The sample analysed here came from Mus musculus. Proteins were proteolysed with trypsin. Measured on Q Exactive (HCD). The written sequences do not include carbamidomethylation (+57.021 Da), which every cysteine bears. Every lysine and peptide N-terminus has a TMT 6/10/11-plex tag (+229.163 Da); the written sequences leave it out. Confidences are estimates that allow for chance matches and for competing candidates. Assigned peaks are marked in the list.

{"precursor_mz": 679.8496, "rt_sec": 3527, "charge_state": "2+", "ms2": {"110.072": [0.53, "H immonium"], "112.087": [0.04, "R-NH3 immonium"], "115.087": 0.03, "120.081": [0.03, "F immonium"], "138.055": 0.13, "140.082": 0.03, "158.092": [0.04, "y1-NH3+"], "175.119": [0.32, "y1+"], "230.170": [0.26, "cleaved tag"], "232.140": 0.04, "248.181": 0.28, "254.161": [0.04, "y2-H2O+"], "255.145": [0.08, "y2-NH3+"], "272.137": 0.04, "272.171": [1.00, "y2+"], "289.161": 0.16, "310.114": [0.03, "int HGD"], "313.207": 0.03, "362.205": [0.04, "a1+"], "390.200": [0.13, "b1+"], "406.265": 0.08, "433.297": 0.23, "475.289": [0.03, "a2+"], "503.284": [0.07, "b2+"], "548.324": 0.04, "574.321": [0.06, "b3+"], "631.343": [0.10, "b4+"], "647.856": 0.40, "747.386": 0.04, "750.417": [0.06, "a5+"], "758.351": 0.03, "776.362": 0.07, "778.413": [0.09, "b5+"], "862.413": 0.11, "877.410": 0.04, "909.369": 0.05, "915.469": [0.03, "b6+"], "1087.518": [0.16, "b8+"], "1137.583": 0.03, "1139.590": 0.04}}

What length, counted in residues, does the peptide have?
Peptide length = 10 residues.

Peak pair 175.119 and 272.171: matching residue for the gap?
The gap equals 97.052 and corresponds to proline (P), which has a residue mass of 97.053.

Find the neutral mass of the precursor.
1357.685 Da, which is the difference m/z − 1.00728 multiplied by 2.

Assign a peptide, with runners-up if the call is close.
{"CIAGFHGDPR": 0.90}

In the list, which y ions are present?
y1 and y2.